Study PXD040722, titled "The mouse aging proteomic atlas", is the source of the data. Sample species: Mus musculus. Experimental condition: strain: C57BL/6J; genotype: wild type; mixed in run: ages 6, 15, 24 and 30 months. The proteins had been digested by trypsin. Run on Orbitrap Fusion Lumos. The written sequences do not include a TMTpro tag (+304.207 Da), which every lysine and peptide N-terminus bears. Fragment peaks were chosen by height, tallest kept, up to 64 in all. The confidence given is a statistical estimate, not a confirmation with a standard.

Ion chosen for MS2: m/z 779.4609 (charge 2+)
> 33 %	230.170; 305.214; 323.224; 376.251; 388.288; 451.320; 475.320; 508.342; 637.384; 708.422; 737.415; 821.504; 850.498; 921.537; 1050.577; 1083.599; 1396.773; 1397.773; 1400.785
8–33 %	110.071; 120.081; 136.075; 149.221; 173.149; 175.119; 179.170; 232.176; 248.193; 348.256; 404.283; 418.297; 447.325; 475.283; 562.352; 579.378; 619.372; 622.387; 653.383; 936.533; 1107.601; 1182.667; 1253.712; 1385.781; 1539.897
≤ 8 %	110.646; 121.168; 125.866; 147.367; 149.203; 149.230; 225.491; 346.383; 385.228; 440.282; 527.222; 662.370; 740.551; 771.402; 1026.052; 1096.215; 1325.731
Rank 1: AVFDLAEGK
How sure: 99%
Elemental formula: C59[13C]14H118N12[15N]4O20
Calculated monoisotopic mass: 1556.9059 Da
Matched intensity: 60%
Cleavages seen: 8 of 8
Protein: Myomesin 2 (Myom2, Q14BI5)
Neutral mass: 1556.907 Da
Peak identities:
120.081  imm F
305.214  tag ion
348.256  a1
376.251  b1
447.325  a2
451.320  y1
475.320  b2
508.342  y2
619.372  y3-H2O
622.387  b3
637.384  y3
708.422  y4
737.415  b4
821.504  y5
850.498  b5
921.537  b6
936.533  y6
1050.577  b7
1083.599  y7
1107.601  b8
1182.667  y8